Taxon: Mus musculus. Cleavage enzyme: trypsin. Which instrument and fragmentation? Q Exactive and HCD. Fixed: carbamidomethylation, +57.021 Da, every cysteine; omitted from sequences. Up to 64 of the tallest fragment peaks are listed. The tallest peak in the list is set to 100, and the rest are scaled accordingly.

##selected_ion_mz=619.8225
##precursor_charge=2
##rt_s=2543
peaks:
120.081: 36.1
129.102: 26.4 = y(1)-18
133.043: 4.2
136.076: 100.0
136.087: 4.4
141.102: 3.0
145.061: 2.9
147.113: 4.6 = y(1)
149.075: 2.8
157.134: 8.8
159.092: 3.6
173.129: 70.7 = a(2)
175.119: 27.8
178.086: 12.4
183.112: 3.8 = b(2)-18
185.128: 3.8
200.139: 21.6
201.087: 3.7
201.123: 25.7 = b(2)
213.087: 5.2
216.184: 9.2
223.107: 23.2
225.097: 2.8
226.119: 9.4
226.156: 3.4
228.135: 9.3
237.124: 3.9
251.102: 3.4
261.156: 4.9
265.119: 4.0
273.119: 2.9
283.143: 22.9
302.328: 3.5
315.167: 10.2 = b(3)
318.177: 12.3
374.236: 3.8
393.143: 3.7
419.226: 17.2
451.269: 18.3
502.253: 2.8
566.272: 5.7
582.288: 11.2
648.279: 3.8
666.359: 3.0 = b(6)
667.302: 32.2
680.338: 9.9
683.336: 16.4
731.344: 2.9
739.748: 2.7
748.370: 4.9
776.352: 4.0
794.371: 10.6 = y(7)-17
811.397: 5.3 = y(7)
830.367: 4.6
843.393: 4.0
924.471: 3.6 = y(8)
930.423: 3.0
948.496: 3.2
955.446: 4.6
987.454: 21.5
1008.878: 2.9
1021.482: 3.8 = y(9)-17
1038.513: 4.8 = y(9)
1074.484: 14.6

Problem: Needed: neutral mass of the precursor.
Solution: M = (m/z − 1.00728) × 2 = 1237.630 Da.

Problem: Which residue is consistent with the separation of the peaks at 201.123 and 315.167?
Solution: The gap amounts to 114.044; the matching residue is asparagine (N) at residue mass 114.043.

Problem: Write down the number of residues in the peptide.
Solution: It has 11 residues.

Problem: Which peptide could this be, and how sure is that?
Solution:
1. SINITHAM[Oxidation]AHK: probable, 90%